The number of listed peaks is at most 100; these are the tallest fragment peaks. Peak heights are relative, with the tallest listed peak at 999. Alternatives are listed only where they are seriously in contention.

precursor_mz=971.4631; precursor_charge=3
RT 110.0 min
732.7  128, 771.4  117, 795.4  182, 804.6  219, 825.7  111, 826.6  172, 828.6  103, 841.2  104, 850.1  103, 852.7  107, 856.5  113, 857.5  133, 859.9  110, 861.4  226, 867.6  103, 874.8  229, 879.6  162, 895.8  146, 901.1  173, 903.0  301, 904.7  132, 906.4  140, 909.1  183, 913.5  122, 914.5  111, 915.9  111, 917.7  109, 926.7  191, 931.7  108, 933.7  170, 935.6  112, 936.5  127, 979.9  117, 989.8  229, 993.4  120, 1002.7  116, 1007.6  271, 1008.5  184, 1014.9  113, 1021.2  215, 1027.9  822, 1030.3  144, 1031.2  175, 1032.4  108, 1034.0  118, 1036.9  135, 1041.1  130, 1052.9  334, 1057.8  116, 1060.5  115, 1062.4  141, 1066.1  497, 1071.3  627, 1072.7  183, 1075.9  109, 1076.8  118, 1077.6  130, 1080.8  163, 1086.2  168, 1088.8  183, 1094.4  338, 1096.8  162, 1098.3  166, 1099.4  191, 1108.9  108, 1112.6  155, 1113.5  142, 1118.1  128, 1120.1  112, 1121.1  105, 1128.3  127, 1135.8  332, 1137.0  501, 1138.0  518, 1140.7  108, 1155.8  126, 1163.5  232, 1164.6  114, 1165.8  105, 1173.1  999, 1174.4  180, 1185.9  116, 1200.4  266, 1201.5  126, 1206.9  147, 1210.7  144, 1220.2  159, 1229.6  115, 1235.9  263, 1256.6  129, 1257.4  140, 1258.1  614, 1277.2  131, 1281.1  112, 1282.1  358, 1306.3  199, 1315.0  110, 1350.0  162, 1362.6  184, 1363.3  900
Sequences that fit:
1) DVAIDEESPRPGLQTYEKMIAGC[+57.0215]YLG 0.99
Calculated mass: 2911.3732 Da | Intensity explained: 18% | Cleavages seen: 9 of 25 | Neutral mass: 2911.367 Da | Order not fixed by the main ion series: D1-I4, D5-E6, P9-R10, G12-M19, A21-C23, Y24-G26
Identified fragments:
852.7: y15^2
901.1: y16^2
1027.9: y18^2
1071.3: y19^2
1080.8: b19^2
1112.6: b10
1135.8: y20^2
1137.0: b20^2
1258.1: y22^2
1281.1: b23^2

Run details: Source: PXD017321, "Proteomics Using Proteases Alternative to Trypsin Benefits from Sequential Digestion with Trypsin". The sample derives from Schizosaccharomyces pombe OY26. The sample: strain: oy26; material: whole cell lysate; extract: in-gel digest with AspN. Proteins were digested with Asp-N. The instrument in this experiment was LTQ Orbitrap Elite; ions were fragmented by CID. MS2 resolution: low (0.5 m/z tolerance).